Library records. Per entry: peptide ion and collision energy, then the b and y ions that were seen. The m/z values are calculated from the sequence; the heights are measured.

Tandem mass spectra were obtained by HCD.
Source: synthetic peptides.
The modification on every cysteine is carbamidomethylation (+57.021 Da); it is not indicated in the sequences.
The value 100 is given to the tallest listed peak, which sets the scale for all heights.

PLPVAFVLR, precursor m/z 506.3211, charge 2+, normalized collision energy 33
• 175.119 — 9 [y(1)],
• 211.144 — 20 [b(2)],
• 288.203 — 3 [y(2)],
• 308.197 — 1 [b(3)],
• 387.271 — 2 [y(3)],
• 401.253 — 18 [y(7)^2+],
• 534.340 — 10 [y(4)],
• 605.377 — 59 [y(5)],
• 704.445 — 22 [y(6)],
• 801.498 — 100 [y(7)],
• 914.582 — 4 [y(8)]

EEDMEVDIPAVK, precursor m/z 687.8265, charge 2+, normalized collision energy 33
• 147.113 — 9 [y(1)],
• 246.181 — 12 [y(2)],
• 259.092 — 9 [b(2)],
• 317.218 — 5 [y(3)],
• 374.119 — 14 [b(3)],
• 414.271 — 100 [y(4)],
• 505.160 — 2 [b(4)],
• 527.355 — 22 [y(5)],
• 634.202 — 2 [b(5)],
• 642.382 — 24 [y(6)],
• 741.451 — 30 [y(7)],
• 848.298 — 1 [b(7)],
• 870.493 — 21 [y(8)],
• 1001.534 — 7 [y(9)],
• 1116.561 — 8 [y(10)]

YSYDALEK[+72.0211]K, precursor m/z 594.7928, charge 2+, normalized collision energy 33
• 147.113 — 21 [y(1)],
• 251.103 — 54 [b(2)],
• 347.229 — 100 [y(2)],
• 476.271 — 32 [y(3)],
• 529.193 — 5 [b(4)],
• 589.356 — 32 [y(4)],
• 660.393 — 63 [y(5)],
• 775.420 — 71 [y(6)],
• 938.483 — 71 [y(7)],
• 1025.515 — 62 [y(8)]

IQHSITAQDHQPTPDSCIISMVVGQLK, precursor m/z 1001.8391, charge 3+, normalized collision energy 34
• 147.113 — 57 [y(1)],
• 242.150 — 52 [b(2)],
• 260.197 — 47 [y(2)],
• 290.166 — 18 [b(5)^2+],
• 379.209 — 82 [b(3)],
• 445.277 — 100 [y(4)],
• 466.241 — 41 [b(4)],
• 544.345 — 75 [y(5)],
• 630.310 — 17 [b(11)^2+],
• 643.414 — 49 [y(6)],
• 773.902 — 19 [y(14)^2+],
• 774.454 — 22 [y(7)],
• 861.486 — 96 [y(8)],
• 958.931 — 20 [b(17)^2+],
• 974.570 — 60 [y(9)],
• 994.495 — 51 [b(9)],
• 1087.654 — 21 [y(10)],
• 1131.554 — 37 [b(10)],
• 1259.613 — 21 [b(11)],
• 1334.717 — 25 [y(12)],
• 1449.744 — 24 [y(13)],
• 1546.797 — 50 [y(14)],
• 1744.897 — 34 [y(16)]

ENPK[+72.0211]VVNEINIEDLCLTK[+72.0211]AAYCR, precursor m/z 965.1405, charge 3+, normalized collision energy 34
• 175.119 — 100 [y(1)],
• 244.093 — 29 [b(2)],
• 541.262 — 28 [b(4)],
• 640.330 — 24 [b(5)],
• 739.398 — 35 [b(6)],
• 982.484 — 27 [b(8)]

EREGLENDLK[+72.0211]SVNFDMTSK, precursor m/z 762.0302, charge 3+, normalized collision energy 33
• 147.113 — 13 [y(1)],
• 234.145 — 11 [y(2)],
• 335.193 — 17 [y(3)],
• 415.194 — 4 [b(3)],
• 466.233 — 34 [y(4)],
• 472.209 — 12 [b(8)^2+],
• 472.215 — 12 [b(4)],
• 581.260 — 15 [y(5)],
• 585.299 — 17 [b(5)],
• 614.798 — 2 [y(10)^2+],
• 714.342 — 18 [b(6)],
• 721.860 — 3 [b(12)^2+],
• 728.328 — 20 [y(6)],
• 828.385 — 8 [b(7)],
• 842.371 — 50 [y(7)],
• 941.440 — 21 [y(8)],
• 943.412 — 100 [b(8)],
• 1028.472 — 73 [y(9)],
• 1056.496 — 46 [b(9)],
• 1228.588 — 38 [y(10)],
• 1256.612 — 12 [b(10)],
• 1343.644 — 3 [b(11)]

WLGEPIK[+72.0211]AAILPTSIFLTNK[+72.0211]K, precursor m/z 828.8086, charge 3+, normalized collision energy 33
• 147.113 — 26 [y(1)],
• 300.171 — 18 [b(2)],
• 347.229 — 27 [y(2)],
• 448.747 — 16 [b(7)^2+],
• 461.272 — 34 [y(3)],
• 484.266 — 27 [b(8)^2+],
• 486.235 — 12 [b(4)],
• 519.785 — 19 [b(9)^2+],
• 562.320 — 49 [y(4)],
• 562.322 — 49 [y(9)^2+],
• 610.848 — 30 [y(10)^2+],
• 675.404 — 33 [y(5)],
• 696.372 — 11 [b(6)],
• 822.472 — 52 [y(6)],
• 896.488 — 10 [b(7)],
• 935.556 — 19 [y(7)],
• 967.525 — 21 [b(8)],
• 1022.588 — 23 [y(8)],
• 1038.562 — 51 [b(9)],
• 1123.636 — 18 [y(9)],
• 1151.646 — 31 [b(10)],
• 1220.688 — 100 [y(10)],
• 1264.730 — 21 [b(11)],
• 1333.773 — 9 [y(11)],
• 1446.857 — 9 [y(12)]